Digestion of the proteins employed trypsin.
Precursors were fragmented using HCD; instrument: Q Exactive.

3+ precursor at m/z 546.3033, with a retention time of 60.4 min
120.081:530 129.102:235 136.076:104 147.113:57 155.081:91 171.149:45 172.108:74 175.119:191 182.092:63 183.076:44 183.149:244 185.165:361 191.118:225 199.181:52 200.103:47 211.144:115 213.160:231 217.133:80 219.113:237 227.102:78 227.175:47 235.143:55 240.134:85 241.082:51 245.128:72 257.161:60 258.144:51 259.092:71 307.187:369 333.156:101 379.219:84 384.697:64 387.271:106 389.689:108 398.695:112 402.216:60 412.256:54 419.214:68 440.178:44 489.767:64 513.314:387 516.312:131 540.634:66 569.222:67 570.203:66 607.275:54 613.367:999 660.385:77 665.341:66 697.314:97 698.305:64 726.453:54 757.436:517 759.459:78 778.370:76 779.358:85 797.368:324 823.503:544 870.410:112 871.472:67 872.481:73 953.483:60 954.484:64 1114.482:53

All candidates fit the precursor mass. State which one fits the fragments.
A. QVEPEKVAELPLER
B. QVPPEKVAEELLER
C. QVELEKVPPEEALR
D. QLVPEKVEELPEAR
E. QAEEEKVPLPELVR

E
Per candidate, the matched b and y ions number 1 for A, 2 for B, 1 for C, 1 for D and 9 for E.

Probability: 0.99
Ion assignments:
- y_5, 613.367
- y_7, 823.503
- y_5++, 307.187
- b_7-NH3, 797.368
- y_1, 175.119
- y_4, 516.312
- b_7-H2O++, 398.695
- y_3, 387.271
- b_6-H2O, 697.314
- a_2, 172.108
- b_5-H2O, 569.222
- b_5-NH3, 570.203
- b_6-NH3, 698.305
- b_2-H2O, 182.092
- y_2-NH3, 257.161
- y_7++, 412.256
- y_6, 726.453
- b_2, 200.103
- b_4-H2O, 440.178
- b_2-NH3, 183.076